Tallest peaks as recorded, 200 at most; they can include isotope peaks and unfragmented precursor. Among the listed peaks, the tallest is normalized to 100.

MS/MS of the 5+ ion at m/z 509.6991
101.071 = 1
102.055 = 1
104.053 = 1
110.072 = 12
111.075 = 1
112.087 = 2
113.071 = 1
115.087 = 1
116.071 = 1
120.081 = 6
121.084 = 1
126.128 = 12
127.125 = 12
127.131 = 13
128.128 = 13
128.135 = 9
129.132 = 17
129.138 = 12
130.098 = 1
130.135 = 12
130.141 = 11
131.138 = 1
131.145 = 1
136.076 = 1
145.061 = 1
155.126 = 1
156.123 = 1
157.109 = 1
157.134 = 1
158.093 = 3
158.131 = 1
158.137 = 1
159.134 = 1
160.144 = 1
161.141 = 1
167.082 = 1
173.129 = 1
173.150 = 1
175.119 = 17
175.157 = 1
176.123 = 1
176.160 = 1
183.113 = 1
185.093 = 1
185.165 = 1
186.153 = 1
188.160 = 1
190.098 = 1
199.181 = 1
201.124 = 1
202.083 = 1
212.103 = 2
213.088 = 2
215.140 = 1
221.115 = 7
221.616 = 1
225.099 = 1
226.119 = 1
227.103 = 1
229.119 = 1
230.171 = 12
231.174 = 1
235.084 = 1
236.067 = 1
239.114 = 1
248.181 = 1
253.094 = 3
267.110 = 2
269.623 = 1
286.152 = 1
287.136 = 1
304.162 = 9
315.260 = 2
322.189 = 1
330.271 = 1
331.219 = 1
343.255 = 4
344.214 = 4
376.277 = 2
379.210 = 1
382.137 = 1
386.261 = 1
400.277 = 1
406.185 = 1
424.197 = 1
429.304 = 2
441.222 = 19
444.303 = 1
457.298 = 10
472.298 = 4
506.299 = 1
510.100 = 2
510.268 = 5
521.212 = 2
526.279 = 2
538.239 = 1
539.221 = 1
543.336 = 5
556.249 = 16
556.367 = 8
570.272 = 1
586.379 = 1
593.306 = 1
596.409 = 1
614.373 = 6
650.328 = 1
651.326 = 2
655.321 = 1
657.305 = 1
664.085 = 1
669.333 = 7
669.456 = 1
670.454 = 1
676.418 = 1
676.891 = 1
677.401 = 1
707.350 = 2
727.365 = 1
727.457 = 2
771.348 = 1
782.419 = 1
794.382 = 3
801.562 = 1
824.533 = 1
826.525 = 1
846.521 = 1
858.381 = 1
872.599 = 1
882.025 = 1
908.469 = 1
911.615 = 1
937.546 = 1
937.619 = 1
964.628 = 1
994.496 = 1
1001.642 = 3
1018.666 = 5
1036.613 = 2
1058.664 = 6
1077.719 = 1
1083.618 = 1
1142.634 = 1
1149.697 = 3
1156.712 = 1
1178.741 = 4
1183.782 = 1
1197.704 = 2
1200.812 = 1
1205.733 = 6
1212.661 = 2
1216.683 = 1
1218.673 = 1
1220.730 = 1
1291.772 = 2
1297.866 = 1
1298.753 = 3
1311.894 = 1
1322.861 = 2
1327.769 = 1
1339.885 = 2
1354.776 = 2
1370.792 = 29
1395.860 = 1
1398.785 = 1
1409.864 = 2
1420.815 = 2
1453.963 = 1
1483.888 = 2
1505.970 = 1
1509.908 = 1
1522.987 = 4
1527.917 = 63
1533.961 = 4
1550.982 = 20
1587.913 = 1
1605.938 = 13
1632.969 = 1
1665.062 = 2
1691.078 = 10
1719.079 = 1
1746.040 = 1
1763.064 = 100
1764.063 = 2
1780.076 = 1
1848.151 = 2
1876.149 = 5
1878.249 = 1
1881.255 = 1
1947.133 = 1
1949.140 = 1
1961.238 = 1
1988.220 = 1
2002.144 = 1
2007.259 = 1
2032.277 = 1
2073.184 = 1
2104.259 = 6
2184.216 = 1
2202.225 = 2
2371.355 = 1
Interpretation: [TMT6plex]-LEAALVK[TMT6plex]RPNPDILDHER, probability 99%
PTMs: a TMT 6/10/11-plex tag on the N-terminus and a TMT 6/10/11-plex tag on K7 | Calculated mass: 2543.4590 Da | Species: Homo sapiens | Observed mass: 2543.459 Da
Annotated peaks: 102.055 E immonium | 110.072 H immonium | 111.075 H immonium isotope | 112.087 R-NH3 immonium | 126.128 tag reporter | 127.125 tag reporter | 127.131 tag reporter | 128.128 tag reporter | 128.135 tag reporter | 129.132 tag reporter | 129.138 tag reporter | 130.135 tag reporter | 130.141 tag reporter | 131.138 tag reporter | 131.145 tag reporter | 157.109 y(1)-H2O+ | 158.093 y(1)-NH3+ | 175.119 y(1)+ | 176.123 y(1)+ isotope | 185.093 internal-PD-CO | 201.124 internal-DI-CO | 212.103 internal-PN | 213.088 internal-PD | 221.115 y(3)++ | 221.616 y(3)++ isotope | 225.099 internal-DH-CO | 229.119 internal-DI | 230.171 cleaved tag | 231.174 cleaved tag isotope | 239.114 internal-HE-CO | 253.094 internal-DH | 267.110 internal-HE | 269.623 y(4)-H2O++ | 286.152 y(2)-H2O+ | 287.136 y(2)-NH3+ | 304.162 y(2)+ | 315.260 a(1)+ | 343.255 b(1)+ | 382.137 internal-DHE | 424.197 y(3)-NH3+ | 441.222 y(3)+ | 444.303 a(2)+ | 472.298 b(2)+ | 506.299 precursor-NH3^5 | 538.239 y(4)-H2O+ | 539.221 y(4)-NH3+ | 543.336 b(3)+ | 556.249 y(4)+ | 586.379 a(4)+ | 614.373 b(4)+ | 651.326 y(5)-H2O+ | 669.333 y(5)+ | 670.454 b(8)++ | 727.457 b(5)+ | 782.419 y(6)+ | 826.525 b(6)+ | 994.496 y(8)+ | 1183.782 b(7)+ | 1311.894 a(8)+ | 1322.861 b(8)-NH3+ | 1339.885 b(8)+ | 1522.987 a(10)+ | 1533.961 b(10)-NH3+ | 1550.982 b(10)+ | 1746.040 b(12)-NH3+ | 1763.064 b(12)+ | 1764.063 b(12)+ isotope | 1848.151 a(13)+ | 1876.149 b(13)+ | 2002.144 y(15)+ | 2073.184 y(16)+ | 2104.259 b(15)+ | 2184.216 y(17)-H2O+ | 2202.225 y(17)+

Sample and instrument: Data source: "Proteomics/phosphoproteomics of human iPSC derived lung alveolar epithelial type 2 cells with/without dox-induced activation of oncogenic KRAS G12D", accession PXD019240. Taxonomy: Homo sapiens. The sample: strain: iPSC line with NKX2-1 GFP and SFTPC tdTomato reporters; material: iPSC-derived alveolar epithelial type 2 cells; genotype: doxycycline-inducible KRAS G12D in AAVS1; extract: whole proteome; tmt mix: doxycycline vs vehicle. Digestion enzyme: trypsin. MS used: Q Exactive HF-X. These are deconvoluted peaks, so an ion of higher charge, the precursor included, can appear at its 1+ m/z.